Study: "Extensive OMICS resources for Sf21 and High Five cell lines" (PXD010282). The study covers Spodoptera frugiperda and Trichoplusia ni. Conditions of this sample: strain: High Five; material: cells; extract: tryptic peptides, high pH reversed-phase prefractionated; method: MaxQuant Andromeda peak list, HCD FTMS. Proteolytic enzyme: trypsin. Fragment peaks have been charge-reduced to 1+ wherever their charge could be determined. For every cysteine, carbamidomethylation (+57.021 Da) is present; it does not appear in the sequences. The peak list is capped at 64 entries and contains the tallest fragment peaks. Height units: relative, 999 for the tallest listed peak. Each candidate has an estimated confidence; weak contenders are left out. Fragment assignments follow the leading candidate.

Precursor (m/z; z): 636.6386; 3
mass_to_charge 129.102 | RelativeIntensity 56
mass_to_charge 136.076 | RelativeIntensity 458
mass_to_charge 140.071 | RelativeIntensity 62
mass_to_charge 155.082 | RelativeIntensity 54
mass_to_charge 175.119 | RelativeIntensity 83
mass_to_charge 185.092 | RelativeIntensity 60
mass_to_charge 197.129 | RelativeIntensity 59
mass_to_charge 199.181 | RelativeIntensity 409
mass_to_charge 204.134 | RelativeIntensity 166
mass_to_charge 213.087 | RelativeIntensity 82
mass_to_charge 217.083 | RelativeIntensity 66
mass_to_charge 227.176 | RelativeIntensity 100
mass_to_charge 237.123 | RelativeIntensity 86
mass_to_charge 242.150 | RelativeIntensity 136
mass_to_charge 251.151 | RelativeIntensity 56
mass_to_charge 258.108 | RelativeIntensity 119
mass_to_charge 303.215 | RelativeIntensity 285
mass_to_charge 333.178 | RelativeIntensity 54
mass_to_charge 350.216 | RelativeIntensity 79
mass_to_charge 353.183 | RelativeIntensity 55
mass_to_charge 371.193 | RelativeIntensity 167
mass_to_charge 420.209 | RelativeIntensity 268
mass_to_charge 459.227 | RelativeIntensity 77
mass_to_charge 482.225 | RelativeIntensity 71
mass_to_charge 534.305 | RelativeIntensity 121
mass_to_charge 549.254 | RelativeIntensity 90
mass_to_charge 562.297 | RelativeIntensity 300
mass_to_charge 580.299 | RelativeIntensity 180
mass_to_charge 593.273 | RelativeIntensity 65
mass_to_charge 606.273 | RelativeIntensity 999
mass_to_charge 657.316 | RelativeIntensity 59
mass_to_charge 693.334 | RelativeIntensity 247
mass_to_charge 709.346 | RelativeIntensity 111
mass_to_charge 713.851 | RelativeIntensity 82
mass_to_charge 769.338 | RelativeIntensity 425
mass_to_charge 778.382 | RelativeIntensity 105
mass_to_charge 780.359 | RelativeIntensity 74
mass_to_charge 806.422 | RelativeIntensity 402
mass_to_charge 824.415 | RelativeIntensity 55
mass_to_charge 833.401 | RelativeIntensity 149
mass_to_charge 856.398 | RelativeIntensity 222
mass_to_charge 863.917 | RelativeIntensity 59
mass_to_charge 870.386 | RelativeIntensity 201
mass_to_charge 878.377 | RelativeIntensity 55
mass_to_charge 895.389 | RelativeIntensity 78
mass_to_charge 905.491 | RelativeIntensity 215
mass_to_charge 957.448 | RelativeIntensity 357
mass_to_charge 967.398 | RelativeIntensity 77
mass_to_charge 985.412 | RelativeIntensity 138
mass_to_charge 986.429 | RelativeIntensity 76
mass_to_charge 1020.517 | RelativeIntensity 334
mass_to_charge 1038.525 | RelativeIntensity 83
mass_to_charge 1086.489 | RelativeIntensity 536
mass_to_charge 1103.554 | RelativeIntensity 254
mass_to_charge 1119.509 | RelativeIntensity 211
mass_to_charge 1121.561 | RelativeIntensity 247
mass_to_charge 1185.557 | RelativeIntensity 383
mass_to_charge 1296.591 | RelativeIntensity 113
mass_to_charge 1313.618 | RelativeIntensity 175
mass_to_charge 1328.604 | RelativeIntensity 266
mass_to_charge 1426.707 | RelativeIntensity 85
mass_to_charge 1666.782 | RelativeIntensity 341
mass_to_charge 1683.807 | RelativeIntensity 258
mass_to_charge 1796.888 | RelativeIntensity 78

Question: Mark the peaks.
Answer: 204.134 (y2), 333.178 (y3), 420.209 (y4), 549.254 (y5), 606.273 (y6), 769.338 (y7), 870.386 (y8), 985.412 (y9), 1328.604 (y12), 1038.525 (b9), 129.102 (y1-H2O), 967.398 (y9-H2O), 213.087 (b2-H2O), 562.297 (b5-H2O), 806.422 (b7-H2O), 905.491 (b8-H2O), 1020.517 (b9-H2O), 1121.561 (b10-H2O), 217.083 (int. DT), 251.151 (int. LH), 459.227 (int. PFVD), 136.076 (immonium Y)

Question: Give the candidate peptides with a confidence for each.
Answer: ETVLHPFVDTYGESEGK
Certainty: 99%

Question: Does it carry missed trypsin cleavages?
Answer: None were missed.

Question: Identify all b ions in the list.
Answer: b9.

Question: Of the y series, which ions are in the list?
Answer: y2, y3, y4, y5, y6, y7, y8, y9 and y12.